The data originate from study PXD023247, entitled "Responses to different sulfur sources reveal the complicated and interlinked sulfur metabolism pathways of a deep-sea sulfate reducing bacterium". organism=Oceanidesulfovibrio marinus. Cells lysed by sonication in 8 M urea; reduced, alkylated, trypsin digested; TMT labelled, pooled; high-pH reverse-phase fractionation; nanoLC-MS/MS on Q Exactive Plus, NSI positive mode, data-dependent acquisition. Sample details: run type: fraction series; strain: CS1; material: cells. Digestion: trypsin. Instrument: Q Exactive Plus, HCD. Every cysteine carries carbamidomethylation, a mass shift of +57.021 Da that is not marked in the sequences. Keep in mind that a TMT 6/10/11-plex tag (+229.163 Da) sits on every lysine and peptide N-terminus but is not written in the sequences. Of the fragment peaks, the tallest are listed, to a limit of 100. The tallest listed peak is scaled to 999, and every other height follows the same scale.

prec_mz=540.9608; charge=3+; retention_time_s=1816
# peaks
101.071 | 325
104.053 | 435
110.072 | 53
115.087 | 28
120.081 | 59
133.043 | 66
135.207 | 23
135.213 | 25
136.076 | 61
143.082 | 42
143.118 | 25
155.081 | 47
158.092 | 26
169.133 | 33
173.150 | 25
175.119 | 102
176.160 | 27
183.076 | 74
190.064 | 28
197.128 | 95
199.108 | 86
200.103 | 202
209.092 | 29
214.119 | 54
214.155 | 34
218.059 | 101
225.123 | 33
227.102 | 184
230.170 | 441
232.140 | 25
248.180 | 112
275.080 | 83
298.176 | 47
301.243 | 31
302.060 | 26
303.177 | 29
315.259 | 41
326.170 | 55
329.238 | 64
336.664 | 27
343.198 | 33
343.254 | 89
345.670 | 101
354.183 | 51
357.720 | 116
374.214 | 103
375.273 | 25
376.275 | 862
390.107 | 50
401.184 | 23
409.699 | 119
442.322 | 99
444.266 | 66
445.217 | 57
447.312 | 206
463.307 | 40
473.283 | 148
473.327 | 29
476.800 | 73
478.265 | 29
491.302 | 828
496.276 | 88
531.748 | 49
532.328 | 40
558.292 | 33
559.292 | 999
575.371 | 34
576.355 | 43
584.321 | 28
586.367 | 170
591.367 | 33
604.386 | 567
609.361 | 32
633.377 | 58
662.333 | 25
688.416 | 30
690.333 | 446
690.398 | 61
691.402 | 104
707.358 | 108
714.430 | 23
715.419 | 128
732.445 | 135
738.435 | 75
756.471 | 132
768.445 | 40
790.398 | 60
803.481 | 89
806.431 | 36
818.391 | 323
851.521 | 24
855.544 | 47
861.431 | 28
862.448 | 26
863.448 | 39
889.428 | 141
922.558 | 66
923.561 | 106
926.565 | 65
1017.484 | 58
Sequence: VDDMQAQLDK - high
Monoisotopic mass: 1619.8595 Da
Bond coverage: 9 of 9
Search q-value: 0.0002
Protein match: Uncharacterized protein (DQK91_13255, A0A6P1ZG23)
Protein positions: 88-97
Protein's organism: Oceanidesulfovibrio marinus
Order taken from the database: none
Peak annotations:
immonium Q	101.07
immonium M	104.05
int. QA	200.10
intact tag	230.17
a1	301.24
b1	329.24
y4-H2O^2	357.72
y1	376.28
b2	444.27
y2	491.30
b3	559.29
y3	604.39
a4	662.33
b4	690.33
y4-H2O	714.43
y4-NH3	715.42
y4	732.45
a5	790.40
y5	803.48
b5	818.39
a6	861.43
b6	889.43
b7	1017.48